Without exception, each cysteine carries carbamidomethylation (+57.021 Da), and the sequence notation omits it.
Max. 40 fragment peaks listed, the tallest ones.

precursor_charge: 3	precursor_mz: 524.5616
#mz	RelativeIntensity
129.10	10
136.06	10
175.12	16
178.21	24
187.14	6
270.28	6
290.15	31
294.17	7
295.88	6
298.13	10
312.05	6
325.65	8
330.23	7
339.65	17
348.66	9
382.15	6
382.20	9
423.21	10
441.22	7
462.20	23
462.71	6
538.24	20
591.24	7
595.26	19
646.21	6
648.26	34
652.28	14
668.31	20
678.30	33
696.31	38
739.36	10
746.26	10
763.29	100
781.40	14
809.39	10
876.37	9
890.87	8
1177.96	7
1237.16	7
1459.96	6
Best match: RHEN[Deamidated]GTIN[Deamidated]GEGDDR
Match probability: 99%
Could also be: none in contention
Mods: deamidation on N4 and deamidation on N8 | Theoretical neutral mass: 1570.6608 Da | Bonds covered: 11 of 13 | Order not fixed by the main ion series: R1-H2, G11-D12
Annotation: 763.29 y7, 696.31 b6, 648.26 y6, 678.30 b6-H2O, 290.15 y2, 462.20 y4, 668.31 a6, 538.24 b4, 595.26 b5, 339.65 b6-H2O++, 175.12 y1, 781.40 a7, 423.21 b3, 809.39 b7, 298.13 b5++, 746.26 y7-NH3, 348.66 b6++, 876.37 y8, 294.17 b2, 591.24 y5, 462.71 b8++, 382.15 y7++

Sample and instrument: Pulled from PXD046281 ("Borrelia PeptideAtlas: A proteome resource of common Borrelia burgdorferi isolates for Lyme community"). The sample material stems from Borreliella burgdorferi. Experimental condition: run type: fraction series; strain: B31-5A4; extract: total proteome, high pH reversed-phase fractionation; fraction: fraction 2.